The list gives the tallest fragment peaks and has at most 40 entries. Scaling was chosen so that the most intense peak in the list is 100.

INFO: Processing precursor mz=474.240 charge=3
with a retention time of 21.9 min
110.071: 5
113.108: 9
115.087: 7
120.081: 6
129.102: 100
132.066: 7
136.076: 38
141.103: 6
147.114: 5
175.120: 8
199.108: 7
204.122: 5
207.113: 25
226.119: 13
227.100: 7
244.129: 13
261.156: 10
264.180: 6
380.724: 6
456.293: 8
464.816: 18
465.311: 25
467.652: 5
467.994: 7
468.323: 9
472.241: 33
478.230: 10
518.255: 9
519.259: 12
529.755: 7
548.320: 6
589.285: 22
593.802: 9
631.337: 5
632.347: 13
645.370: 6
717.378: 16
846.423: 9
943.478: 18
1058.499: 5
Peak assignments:
Imm-Y 136.076
y1 175.120
a2 207.113
y7++ 472.241
b4 478.230
y8++ 529.755
y4 589.285
y9++ 593.802
y5 717.378
y6 846.423
y7 943.478
y8 1058.499
Best match: AYKDPEKNWNR
Probability correct: 0.99
Cleavages seen: 7 of 10 | Protein match: Structural maintenance of chromosomes protein 2 (SMC2, O95347) | Protein's organism: Homo sapiens | Neutral mass: 1419.698 Da

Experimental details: The sample is from Homo sapiens. Conditions of this sample: strain: BT245; material: cells; genotype: H3K27M knockout (mutant H3F3A allele disrupted); health: diffuse midline glioma, H3K27-altered; treatment: untreated; medium: tumour stem medium; extract: HLA class I immunoprecipitation (W6/32). Keep in mind that nobody digested this sample with a protease before measuring it. Acquired on Orbitrap Exploris 480 with HCD.